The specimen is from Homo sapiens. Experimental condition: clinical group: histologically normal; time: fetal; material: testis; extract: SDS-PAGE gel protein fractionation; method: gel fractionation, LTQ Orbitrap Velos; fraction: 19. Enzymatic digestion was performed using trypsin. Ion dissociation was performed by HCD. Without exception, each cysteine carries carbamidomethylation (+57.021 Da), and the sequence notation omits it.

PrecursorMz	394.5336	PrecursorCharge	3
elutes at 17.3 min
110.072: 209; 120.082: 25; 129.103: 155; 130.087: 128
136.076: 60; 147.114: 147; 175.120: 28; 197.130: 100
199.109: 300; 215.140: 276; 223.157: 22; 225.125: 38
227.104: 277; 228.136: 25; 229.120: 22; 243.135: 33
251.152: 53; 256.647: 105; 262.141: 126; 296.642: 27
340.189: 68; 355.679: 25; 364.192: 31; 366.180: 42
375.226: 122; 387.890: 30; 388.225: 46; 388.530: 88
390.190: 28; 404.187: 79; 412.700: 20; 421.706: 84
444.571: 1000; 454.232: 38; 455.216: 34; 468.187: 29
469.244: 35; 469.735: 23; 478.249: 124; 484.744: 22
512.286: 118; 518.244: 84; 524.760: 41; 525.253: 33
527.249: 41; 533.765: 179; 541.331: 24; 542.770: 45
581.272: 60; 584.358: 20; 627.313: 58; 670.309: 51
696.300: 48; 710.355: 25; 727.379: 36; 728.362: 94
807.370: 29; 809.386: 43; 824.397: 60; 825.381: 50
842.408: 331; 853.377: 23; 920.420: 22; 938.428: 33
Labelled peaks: 110.072 H immonium, 129.103 y_1-H2O, 130.087 y_1-NH3, 147.114 y_1, 199.109 a_2, 215.140 EI-CO internal, 223.157 HL-CO internal, 225.125 EI-H2O internal, 227.104 b_2, 228.136 IN internal, 229.120 LD internal, 243.135 EI internal, 251.152 HL internal, 256.647 y_4 2+, 262.141 y_2, 340.189 b_3, 355.679 y_6-H2O 2+, 366.180 N[Deamidated]HL internal, 375.226 y_3, 388.530 parent-H2O 3+, 404.187 b_7 2+, 412.700 y_7-H2O 2+, 421.706 y_7 2+, 454.232 b_4, 468.187 NTN[Deamidated]H internal, 469.244 y_8-H2O 2+, 469.735 y_8-NH3 2+, 478.249 y_8 2+, 512.286 y_4, 518.244 b_9 2+, 533.765 y_9-H2O 2+, 542.770 y_9 2+, 627.313 y_5, 670.309 b_6, 710.355 y_6-H2O, 728.362 y_6, 807.370 b_7, 824.397 y_7-H2O, 825.381 y_7-NH3, 842.408 y_7
Best candidate: PEINTN[Deamidated]HLDK (95%)
PTMs: deamidation on N6
Formula: C50H80N14O19
Matched intensity: 67%